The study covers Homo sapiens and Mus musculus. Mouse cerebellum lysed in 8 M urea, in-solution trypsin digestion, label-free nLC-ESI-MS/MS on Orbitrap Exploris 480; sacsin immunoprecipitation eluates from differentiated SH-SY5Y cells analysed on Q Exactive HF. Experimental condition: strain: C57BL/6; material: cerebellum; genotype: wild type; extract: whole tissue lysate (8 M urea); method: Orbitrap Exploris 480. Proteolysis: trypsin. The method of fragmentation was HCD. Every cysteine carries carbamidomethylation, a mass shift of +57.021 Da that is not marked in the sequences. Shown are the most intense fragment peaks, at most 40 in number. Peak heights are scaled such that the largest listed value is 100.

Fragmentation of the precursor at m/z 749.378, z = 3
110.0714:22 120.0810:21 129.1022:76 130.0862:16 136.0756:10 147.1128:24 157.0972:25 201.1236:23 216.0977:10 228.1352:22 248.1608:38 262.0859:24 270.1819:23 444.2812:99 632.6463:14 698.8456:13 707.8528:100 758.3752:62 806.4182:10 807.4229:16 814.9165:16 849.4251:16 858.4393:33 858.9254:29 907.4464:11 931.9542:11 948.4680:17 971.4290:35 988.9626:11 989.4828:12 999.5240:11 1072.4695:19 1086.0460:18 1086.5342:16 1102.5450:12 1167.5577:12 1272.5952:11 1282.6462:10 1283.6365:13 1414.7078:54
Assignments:
y1+ 147.1128
y2+ 248.1608
y4+ 444.2812
y7+ 807.4229
y10+ 1102.5450
y13+ 1414.7078
y13++ 707.8528
y14++ 758.3752
y15++ 814.9165
y16++ 858.4393
y17++ 931.9542
y18++ 988.9626
b2+ 157.0972
b3+ 270.1819
y1-NH3+ 130.0862
y13-H2O++ 698.8456
y16-H2O++ 849.4251
y20-H2O++ 1086.0460
y20-NH3++ 1086.5342
a2+ 129.1022
int(SL) 201.1236
int(SQ) 216.0977
int(LN) 228.1352
int(NM[Oxidation]) 262.0859
H immonium 110.0714
F immonium 120.0810
Hits:
* GVLNM[Oxidation]SLTPSQGTHTFDPVTK, probability 99%
Elemental formula: C97H156N26O33S; Calculated monoisotopic mass: 2245.1049 Da; Intensity explained: 79%; Bonds covered: 12 of 20; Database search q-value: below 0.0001; Neutral mass: 2245.112 Da